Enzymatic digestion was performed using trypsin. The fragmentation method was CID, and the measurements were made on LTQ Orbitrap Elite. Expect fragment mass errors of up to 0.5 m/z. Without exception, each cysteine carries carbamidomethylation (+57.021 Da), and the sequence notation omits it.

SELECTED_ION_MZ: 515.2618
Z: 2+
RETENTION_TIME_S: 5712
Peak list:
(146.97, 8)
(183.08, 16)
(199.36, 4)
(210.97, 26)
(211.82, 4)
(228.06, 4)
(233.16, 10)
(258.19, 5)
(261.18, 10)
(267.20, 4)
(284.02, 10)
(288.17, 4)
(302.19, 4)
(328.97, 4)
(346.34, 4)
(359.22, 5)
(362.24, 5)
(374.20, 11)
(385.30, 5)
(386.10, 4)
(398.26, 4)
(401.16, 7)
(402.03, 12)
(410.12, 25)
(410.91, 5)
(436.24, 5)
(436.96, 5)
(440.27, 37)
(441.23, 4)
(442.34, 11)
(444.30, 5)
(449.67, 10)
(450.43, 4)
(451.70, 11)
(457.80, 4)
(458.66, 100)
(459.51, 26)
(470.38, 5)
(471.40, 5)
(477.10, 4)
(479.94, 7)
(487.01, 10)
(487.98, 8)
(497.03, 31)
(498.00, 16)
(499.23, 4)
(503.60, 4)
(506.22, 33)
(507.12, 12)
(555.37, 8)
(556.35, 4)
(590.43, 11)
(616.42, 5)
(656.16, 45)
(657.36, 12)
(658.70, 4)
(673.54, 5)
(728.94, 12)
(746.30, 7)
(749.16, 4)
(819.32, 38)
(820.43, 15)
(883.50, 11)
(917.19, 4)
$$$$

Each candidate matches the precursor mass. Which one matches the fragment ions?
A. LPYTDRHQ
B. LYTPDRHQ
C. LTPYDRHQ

Candidate A. A count of matched b and y ions gives 15 for A, 9 for B and 10 for C.

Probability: 0.99
Peak identities:
146.97 y1
183.08 a2
210.97 b2
267.20 y2-NH3
284.02 y2
346.34 a3
374.20 b3
410.12 y6²⁺
440.27 y3
441.23 y3 M+1
442.34 b7²⁺
458.66 y7²⁺
506.22 parent-H2O²⁺
555.37 y4
556.35 y4 M+1
590.43 b5
656.16 y5
657.36 y5 M+1
746.30 b6
819.32 y6
820.43 y6 M+1
883.50 b7